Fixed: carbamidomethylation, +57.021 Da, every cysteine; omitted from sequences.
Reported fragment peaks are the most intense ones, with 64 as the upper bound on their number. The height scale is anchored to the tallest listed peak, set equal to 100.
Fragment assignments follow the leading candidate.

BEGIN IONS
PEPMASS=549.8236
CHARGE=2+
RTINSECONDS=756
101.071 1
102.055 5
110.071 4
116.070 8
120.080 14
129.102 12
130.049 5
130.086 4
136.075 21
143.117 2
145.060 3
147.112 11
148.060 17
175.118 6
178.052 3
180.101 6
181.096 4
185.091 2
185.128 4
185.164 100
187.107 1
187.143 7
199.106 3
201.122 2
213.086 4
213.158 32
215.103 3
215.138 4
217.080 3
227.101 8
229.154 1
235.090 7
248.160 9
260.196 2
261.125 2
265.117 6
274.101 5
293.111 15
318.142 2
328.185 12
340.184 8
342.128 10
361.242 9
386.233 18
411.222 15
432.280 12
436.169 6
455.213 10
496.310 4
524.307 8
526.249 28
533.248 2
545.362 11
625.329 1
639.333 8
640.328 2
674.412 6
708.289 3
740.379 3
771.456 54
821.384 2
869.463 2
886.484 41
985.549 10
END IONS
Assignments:
- 147.112: y(1) +K
- 248.160: y(2) +T
- 361.242: y(3) +I
- 432.280: y(4) +A
- 545.362: y(5) +L
- 674.412: y(6) +E
- 771.456: y(7) +P
- 386.233: y(7)²⁺
- 886.484: y(8) +D
- 985.549: y(9) +V
- 213.158: b(2) +IV
- 328.185: b(3) +D
- 129.102: y(1)-H2O
- 130.086: y(1)-NH3
- 869.463: y(8)-NH3
- 185.164: a(2)
- 185.091: internal DP-CO
- 185.128: internal LA
- 187.107: internal VD-CO
- 187.143: internal IT-CO
- 199.106: internal PE-CO
- 213.086: internal DP
- 215.103: internal VD
- 215.138: internal IT
- 227.101: internal PE
- 340.184: internal PEL
- 342.128: internal DPE
- 411.222: internal PELA
- 455.213: internal DPEL
- 524.307: internal PELAI
- 102.055: immonium E
Peptide call: IVDPELAITK (75%); or IVDPEIALTK (25%)
These differ only by I and L, which have the same mass.

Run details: The study covers Dictyostelium discoideum and Salmonella enterica subsp. enterica serovar Typhimurium str. 14028S. Sample conditions: fraction: gel slice 4. Digest: trypsin. Which instrument and fragmentation? Q Exactive and HCD.